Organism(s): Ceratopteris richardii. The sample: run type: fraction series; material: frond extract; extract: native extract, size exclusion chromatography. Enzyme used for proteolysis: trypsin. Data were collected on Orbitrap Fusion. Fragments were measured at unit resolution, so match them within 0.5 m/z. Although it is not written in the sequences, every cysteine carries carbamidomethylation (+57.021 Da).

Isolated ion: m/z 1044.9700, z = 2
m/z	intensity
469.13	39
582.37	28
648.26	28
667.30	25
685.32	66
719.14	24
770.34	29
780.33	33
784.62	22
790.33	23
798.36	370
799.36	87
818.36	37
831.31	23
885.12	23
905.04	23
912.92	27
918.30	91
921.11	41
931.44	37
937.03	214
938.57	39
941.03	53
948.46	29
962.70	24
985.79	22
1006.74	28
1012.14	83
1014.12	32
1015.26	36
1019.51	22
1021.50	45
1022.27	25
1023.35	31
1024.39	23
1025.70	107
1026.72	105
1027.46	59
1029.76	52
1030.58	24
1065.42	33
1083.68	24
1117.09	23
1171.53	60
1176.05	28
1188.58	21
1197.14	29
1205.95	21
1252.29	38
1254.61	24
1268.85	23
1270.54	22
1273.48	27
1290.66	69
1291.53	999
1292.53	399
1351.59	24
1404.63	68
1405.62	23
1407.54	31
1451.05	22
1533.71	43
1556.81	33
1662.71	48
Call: TDPIEEIPEFGAAADGDADR (0.99)
Error: -1.4 ppm; Cleavages seen: 11 of 19; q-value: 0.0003
Interpreted peaks:
648.26  y_6+
719.14  y_7+
790.33  y_8+
918.30  y_10+
1065.42  y_11+
1291.53  y_13+
1404.63  y_14+
1533.71  y_15+
1662.71  y_16+
937.03  y_18++
685.32  b_6+
798.36  b_7+
1171.53  b_10+
1556.81  b_15+
1273.48  y_13-H2O+
667.30  b_6-H2O+
780.33  b_7-H2O+
770.34  a_7+
799.36  b_7+ isotope
1292.53  y_13+ isotope
1405.62  y_14+ isotope